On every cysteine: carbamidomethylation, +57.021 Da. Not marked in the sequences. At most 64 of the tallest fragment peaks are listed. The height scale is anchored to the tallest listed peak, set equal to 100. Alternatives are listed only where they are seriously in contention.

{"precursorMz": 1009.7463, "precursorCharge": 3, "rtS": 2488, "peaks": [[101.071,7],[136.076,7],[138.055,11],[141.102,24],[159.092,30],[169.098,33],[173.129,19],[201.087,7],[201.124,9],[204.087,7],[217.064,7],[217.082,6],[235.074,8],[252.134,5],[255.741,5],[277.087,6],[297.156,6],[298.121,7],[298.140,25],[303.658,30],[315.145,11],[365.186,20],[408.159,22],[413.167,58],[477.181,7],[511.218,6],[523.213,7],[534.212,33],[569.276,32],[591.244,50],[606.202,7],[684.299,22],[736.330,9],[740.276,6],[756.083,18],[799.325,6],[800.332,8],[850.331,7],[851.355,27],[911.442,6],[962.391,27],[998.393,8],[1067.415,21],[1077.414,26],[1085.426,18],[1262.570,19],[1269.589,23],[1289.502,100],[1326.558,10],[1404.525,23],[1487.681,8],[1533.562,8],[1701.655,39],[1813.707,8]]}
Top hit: M(+15.99)EKGEPYM(+15.99)SIQPAEDPDDYDDGFSMK
Confidence: confident, 99%
Alternative assignments: none
Modifications: oxidation on M1 and oxidation on M8 | Elemental formula: C128H187N29O50S3 | Intensity explained: 78% | Backbone bonds with an ion: 15 of 25 | Taxon: Homo sapiens | Neutral mass: 3026.217 Da | Order taken from the database: M1-E2, K3-E5, P6-Y7, I10-Q11, P12-A13, P16-D17, G22-F23, S24-K26
Fragment ions:
  1289.502 y11
  413.167 internal PAED
  591.244 b5
  1701.655 y15
  169.098 internal PA
  534.212 b9-H2O²⁺
  569.276 y5
  851.355 b7
  962.391 y8
  1077.414 y9
  298.140 internal PAE
  141.102 internal PA-CO
  1404.525 y12
  408.159 internal PYM(+15.99)
  684.299 y6
  1067.415 b9-H2O
  365.186 y3
  1262.570 b11-CH4SO
  173.129 internal SI-CO
  1085.426 b9
  1326.558 b11
  736.330 internal PYM(+15.99)SIQ
  201.124 internal SI
  998.393 b8
  1533.562 y13
  235.074 internal M(+15.99)S
  101.071 imm(Q)
  217.064 internal M(+15.99)S-H2O
  136.076 imm(Y)
  606.202 internal PDDYD
  201.087 internal AE
  277.087 b2
  511.218 internal YM(+15.99)SI
  297.156 internal QPA
  799.325 y7

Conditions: Antibody cross-linked to CNBr-activated Sepharose 4B, pull-down from membrane or nuclear extracts; target band excised from Coomassie-stained SDS-PAGE, in-gel digested; LC-MS/MS on Q Exactive or LTQ Orbitrap Velos. Sample details: material: SDS-PAGE gel band of immunoprecipitate; treatment: immunoprecipitation with monoclonal antibody; extract: antibody pull-down, in-gel digest. The proteins were cleaved with trypsin. Acquired with HCD fragmentation.